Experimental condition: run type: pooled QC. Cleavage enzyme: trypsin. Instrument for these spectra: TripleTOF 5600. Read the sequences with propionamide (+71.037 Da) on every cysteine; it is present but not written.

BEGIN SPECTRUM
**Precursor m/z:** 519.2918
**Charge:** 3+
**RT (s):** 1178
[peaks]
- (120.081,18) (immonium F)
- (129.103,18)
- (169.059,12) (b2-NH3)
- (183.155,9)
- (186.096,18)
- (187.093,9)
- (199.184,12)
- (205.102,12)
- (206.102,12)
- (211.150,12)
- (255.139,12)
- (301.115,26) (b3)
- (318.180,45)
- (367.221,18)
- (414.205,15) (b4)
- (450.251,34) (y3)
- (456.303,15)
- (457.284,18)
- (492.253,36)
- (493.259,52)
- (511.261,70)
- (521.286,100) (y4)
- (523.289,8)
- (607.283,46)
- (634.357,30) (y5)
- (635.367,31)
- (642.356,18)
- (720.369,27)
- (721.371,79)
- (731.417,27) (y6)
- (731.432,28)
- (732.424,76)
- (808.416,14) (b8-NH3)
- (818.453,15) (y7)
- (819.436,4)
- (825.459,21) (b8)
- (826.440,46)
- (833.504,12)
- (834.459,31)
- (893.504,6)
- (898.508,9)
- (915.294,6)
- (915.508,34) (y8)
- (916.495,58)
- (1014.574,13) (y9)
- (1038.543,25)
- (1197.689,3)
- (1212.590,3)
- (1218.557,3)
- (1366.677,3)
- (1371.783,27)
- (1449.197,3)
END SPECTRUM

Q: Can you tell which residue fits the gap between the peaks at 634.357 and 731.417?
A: gap=97.060; residue=proline (P); residue mass=97.053

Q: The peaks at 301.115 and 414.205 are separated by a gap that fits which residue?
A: The observed gap, 113.090, agrees with the residue mass of leucine or isoleucine (L/I), 113.084.

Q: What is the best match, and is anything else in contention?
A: GQDIKVPSPIAQFR
ID confidence: 99%

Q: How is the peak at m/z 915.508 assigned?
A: Ion y8 is the peak at m/z 915.508: the last 8 residues (PSPIAQFR), charge 1+.

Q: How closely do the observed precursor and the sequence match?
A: The calculated m/z is 519.2912, so the error is +1.1 ppm.

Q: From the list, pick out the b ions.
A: b3, b4 and b8.